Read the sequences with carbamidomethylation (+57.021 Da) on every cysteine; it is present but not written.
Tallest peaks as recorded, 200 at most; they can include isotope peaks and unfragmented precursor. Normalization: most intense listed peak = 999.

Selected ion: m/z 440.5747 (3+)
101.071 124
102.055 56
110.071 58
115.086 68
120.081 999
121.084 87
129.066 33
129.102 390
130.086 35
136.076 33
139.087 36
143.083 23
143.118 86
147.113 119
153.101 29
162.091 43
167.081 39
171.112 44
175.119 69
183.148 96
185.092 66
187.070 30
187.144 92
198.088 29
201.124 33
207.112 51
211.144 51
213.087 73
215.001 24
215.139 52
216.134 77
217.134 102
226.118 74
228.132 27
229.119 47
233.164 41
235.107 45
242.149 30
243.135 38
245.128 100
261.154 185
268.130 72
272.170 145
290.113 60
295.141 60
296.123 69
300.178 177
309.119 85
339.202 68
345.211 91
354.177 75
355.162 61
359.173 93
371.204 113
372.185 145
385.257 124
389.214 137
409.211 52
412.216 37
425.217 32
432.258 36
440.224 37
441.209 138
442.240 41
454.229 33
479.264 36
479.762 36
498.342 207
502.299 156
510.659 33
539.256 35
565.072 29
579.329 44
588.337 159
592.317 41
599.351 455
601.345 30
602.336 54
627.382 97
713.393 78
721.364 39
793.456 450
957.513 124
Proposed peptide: FSKPFNPLQNK
Match probability: 99%
Modifications: none
Elemental formula: C62H94N16O16
Theoretical neutral mass: 1318.7034 Da
Error: -0.8 ppm
Cleavages seen: 8 of 10
Neutral mass: 1318.702 Da
Peak identities: immonium Q 101.071, immonium F 120.081, immonium F isotope 121.084, y1-H2O 129.102, y1-NH3 130.086, y1 147.113, a2 207.112, b2 235.107, y2 261.154, y5++ 300.178, internal PLQ 339.202, internal PFN 359.173, y3-H2O 371.204, y3-NH3 372.185, y3 389.214, b4-H2O 442.240, y8++ 479.264, y8++ isotope 479.762, y4 502.299, y5 599.351, y6 713.393, b6 721.364, y8 957.513

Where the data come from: Sample details: material: cells. The protease used was trypsin. MS used: Orbitrap Fusion Lumos.